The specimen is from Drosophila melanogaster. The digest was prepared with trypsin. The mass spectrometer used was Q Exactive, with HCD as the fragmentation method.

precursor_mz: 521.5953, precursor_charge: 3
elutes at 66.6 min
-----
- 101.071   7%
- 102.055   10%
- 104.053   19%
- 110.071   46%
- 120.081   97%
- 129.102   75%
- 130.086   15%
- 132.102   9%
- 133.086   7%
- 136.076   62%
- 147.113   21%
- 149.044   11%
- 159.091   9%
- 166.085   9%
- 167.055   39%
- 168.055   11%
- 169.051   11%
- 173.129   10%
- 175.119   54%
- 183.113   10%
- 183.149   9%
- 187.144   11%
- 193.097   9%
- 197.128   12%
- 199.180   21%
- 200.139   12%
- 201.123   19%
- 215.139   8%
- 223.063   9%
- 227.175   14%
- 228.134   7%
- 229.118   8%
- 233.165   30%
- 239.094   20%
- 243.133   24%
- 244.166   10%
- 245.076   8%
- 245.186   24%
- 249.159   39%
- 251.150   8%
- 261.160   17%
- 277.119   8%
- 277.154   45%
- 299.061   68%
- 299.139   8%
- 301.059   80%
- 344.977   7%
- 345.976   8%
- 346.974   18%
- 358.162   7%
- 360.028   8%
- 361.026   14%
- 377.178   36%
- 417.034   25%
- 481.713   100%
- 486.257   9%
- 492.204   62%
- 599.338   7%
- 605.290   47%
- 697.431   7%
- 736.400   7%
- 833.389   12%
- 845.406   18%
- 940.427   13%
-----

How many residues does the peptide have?
The peptide has 13 residues.

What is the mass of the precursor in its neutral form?
In daltons, 1561.764, from (m/z − 1.00728) × 3.

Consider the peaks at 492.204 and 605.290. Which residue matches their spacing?
The distance between the peaks is 113.086, which fits the residue mass of leucine or isoleucine (L/I), 113.084.

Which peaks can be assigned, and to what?
mz,ion
175.119,y_1 +R
377.178,y_3 +SD
492.204,y_4 +D
605.290,y_5 +I
486.257,b_4
599.338,b_5 +I
845.406,b_7 +MD
102.055,Imm-E
104.053,Imm-M

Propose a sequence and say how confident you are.
LKDEIMDIIDSDR (near certain)

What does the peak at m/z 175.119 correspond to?
m/z 175.119 is due to y_1, that is, the last residue (R), charge 1+.

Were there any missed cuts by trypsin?
Total missed: 1 (after K2).